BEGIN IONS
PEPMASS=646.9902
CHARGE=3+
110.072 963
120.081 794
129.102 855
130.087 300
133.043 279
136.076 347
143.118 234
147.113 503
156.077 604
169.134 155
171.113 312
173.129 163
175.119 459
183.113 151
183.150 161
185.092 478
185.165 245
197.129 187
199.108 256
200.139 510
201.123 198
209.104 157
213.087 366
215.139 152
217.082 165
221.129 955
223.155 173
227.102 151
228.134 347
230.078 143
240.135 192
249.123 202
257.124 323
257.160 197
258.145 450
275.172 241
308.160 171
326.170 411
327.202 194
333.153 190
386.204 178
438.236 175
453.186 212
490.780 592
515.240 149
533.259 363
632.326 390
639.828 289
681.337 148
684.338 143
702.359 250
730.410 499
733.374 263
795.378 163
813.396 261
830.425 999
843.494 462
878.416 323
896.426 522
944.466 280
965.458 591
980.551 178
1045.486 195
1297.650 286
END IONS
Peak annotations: y1 +K = 147.113, y2 +Q = 275.172, y4 +EE = 533.259, y5 +V = 632.326, y6 +T = 733.374, y7 +P = 830.425, y8 +N = 944.466, b2 +DP = 213.087, b3 +L = 326.170, b6 +FAH = 681.337, b7 +N = 795.378, b8 +T = 896.426, y1-H2O = 129.102, y1-NH3 = 130.087, y2-H2O = 257.160, y2-NH3 = 258.145, y3-H2O = 386.204, y7-NH3 = 813.396, b3-H2O = 308.160, b8-H2O = 878.416, a2 = 185.092, internal-PT-CO = 171.113, internal-TV-CO = 173.129, internal-TV-H2O = 183.113, internal-PT = 199.108, internal-TV = 201.123, internal-AH = 209.104, H immonium = 110.072, F immonium = 120.081
Rank 1: DPLFAHNTVNPTVEEQK (confidence 99%)
Theoretical neutral mass: 1937.9483 Da
Precursor mass error: +0.2 ppm
Precursor neutral mass: 1937.949 Da

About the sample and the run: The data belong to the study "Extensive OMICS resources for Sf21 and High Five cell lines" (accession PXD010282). Species listed for the study: Spodoptera frugiperda and Trichoplusia ni. Sample conditions: strain: Sf21; material: cells; extract: tryptic peptides, high pH reversed-phase prefractionated; method: MaxQuant Andromeda peak list, HCD FTMS. Peptides were generated by digestion with trypsin. The software merged each recognised isotope cluster into one peak at charge 1.